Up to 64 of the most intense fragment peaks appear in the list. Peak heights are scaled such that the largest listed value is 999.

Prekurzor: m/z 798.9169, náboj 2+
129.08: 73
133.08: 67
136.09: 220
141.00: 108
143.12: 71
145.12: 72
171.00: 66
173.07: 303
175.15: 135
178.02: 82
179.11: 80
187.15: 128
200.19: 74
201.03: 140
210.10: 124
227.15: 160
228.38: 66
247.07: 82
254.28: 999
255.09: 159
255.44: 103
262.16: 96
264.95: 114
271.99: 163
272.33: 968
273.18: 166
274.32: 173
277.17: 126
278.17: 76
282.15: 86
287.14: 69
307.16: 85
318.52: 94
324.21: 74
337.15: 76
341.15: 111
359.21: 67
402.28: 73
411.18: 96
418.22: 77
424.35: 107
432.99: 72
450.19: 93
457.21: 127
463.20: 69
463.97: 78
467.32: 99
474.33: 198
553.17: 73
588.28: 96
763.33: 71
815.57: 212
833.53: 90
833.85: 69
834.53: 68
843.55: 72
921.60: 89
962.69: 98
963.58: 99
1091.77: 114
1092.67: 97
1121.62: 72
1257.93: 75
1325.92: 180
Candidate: [Carbamyl]-EVSFEEFIVLVSR - 0.85 / none of these - 0.15
Mods: carbamylation on the N-terminus | Molecular formula: C73H113N17O23 | Monoisotopic mass: 1595.8195 Da | Bond coverage: 9 of 12 | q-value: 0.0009 | Observed mass: 1595.819 Da
Peaks accounted for:
175.15 → y_1
262.16 → y_2
474.33 → y_4
833.53 → y_7
962.69 → y_8
1091.77 → y_9
1325.92 → y_11
173.07 → b_1
272.33 → b_2
359.21 → b_3
457.21 → y_4-NH3
815.57 → y_7-H2O
254.28 → b_2-H2O
341.15 → b_3-H2O
145.12 → a_1
1092.67 → y_9 13C

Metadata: The digesting enzyme was trypsin. Peptides were fragmented with HCD. Fragment masses are of low resolution, good to about 0.5 m/z.